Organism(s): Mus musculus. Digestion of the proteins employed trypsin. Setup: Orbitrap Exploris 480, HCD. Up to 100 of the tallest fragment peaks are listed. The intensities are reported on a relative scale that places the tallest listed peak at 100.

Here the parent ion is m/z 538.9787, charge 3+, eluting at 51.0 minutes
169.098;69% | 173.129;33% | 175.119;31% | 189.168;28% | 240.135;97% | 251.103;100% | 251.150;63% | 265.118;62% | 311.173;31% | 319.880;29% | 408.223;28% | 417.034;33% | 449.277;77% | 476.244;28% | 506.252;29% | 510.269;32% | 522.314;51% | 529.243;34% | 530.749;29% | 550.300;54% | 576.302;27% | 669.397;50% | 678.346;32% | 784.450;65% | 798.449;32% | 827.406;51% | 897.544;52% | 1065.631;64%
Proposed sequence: APAAPAAPAPVEKTPVK
Estimated probability: 90%
Next best: none
PTMs: none | Calculated mass: 1613.9141 Da | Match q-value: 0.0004 | Protein match: Histone H1.3 (H1-3, P43277) | Position in protein: 5-21 | Species: Mus musculus | Cleavage: one end was not made by the enzyme | Residues the ladder does not order: A1-P2, P8-A9, P10-K17
Annotated peaks:
169.098 b2
240.135 b3
311.173 b4
408.223 b5
449.277 y8(2+)
550.300 b7
897.544 y8
1065.631 y10